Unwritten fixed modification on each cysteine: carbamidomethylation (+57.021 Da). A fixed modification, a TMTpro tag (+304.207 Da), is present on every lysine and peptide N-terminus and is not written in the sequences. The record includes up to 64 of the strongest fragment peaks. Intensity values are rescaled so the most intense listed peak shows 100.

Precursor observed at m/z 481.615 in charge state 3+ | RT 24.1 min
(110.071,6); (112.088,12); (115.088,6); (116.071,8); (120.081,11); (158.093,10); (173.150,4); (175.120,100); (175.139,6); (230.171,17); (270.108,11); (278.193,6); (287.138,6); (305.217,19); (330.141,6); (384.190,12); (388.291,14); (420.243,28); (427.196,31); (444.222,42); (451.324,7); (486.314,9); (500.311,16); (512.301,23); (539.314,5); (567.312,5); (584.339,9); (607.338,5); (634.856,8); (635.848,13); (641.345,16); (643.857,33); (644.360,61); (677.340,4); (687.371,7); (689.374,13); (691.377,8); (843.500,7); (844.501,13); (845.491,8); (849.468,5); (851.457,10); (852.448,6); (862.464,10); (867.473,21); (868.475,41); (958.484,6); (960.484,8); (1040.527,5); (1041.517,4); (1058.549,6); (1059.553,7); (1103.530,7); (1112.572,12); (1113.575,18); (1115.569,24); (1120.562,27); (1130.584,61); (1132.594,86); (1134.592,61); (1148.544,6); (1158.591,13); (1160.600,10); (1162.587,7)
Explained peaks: 175.120 y1 | 444.222 y4 | 427.196 y4-NH3 | 420.243 b1 | 512.301 y6^2+ | 305.217 tag ion | 500.311 b3^2+ | 112.088 R-NH3 immonium | 120.081 F immonium | 270.108 PGD internal | 158.093 y1-NH3 | 634.856 b6^2+ | 330.141 y3-NH3 | 567.312 b2 | 539.314 a2
Call: DFKPGDR
Est. probability: 0.80
Alternatives: other, probability 0.20

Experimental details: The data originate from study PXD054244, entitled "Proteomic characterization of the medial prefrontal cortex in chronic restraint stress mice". Origin (species): Mus musculus. Enzyme used for proteolysis: trypsin. Measured on Orbitrap Fusion Lumos.